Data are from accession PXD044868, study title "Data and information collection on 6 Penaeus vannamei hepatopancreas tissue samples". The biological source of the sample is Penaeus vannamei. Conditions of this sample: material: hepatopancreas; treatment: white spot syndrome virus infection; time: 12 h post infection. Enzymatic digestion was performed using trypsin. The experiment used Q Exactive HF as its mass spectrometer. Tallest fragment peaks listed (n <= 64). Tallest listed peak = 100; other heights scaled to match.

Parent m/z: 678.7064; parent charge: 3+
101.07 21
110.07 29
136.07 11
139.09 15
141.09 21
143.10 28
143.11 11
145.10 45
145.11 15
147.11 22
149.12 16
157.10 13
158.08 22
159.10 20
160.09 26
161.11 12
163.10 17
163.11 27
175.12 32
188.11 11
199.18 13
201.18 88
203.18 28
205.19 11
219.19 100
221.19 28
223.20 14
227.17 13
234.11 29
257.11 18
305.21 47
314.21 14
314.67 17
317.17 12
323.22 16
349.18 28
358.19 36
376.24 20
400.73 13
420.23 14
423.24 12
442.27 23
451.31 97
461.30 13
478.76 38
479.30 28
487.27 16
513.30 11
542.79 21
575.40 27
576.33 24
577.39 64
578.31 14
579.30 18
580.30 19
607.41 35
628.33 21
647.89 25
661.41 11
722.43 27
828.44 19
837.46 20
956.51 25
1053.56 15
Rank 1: (itraq8)-HADSLQQLDN(deam)GVK(itraq8) (0.99)
Theoretical neutral mass: 2033.1003 Da
Error: -1.4 ppm
Bond coverage: 11 of 12
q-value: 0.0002
Source protein: ubiquitinyl hydrolase 1 (C7M84_012369, A0A423SYU4)
Measured neutral mass: 2033.097 Da
Order not shown by the fragments: G11-V12
Peak assignments:
m/z 451.31: y1
m/z 607.41: y3
m/z 722.43: y4
m/z 837.46: y5
m/z 442.27: b1
m/z 513.30: b2
m/z 628.33: b3
m/z 314.67: b3^2
m/z 358.19: b4^2
m/z 828.44: b5
m/z 956.51: b6
m/z 478.76: b6^2
m/z 542.79: b7^2
m/z 349.18: b4-H2O^2
m/z 101.07: Imm-Q
m/z 110.07: Imm-H
m/z 305.21: intact tag